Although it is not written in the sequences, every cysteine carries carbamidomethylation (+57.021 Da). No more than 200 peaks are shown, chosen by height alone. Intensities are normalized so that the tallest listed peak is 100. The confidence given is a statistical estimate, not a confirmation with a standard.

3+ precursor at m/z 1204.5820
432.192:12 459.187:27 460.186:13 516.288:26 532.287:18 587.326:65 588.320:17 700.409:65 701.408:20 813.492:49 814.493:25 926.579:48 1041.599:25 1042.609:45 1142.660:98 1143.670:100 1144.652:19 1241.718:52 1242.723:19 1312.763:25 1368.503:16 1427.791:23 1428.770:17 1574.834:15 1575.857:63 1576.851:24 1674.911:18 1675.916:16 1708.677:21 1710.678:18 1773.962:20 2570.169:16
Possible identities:
* IYCHM(ox)TCATDTNNIQVVFDAVTDIIIANNLR: probable
Elemental formula: C154H247N43O51S3; Calculated monoisotopic mass: 3610.7218 Da; Intensity explained: 63%; Bond coverage: 11 of 30; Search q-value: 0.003; Protein: Guanine nucleotide-binding protein G(o) subunit alpha (Gnao1, P18872); Species: Mus musculus; Termini: one end was not made by the enzyme; Residues whose order the peaks leave open: I1-V17, N28-R31
Identified fragments:
m/z 516.288: y4
m/z 587.326: y5
m/z 700.409: y6
m/z 813.492: y7
m/z 926.579: y8
m/z 1041.599: y9
m/z 1142.660: y10
m/z 1241.718: y11
m/z 1312.763: y12
m/z 1427.791: y13
m/z 1574.834: y14
m/z 701.408: y6 iso1
m/z 814.493: y7 iso1
m/z 1143.670: y10 iso1
m/z 1242.723: y11 iso1

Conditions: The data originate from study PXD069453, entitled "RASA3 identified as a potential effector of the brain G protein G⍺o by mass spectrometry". Sample: Mus musculus. Experimental condition: material: whole brain lysate immunoprecipitate; treatment: anti-Gαo IP, GDP; dose: 100 µM nucleotide; extract: gel plug in-gel tryptic digest. The proteins had been digested by trypsin. These are HCD spectra acquired on Q Exactive Plus.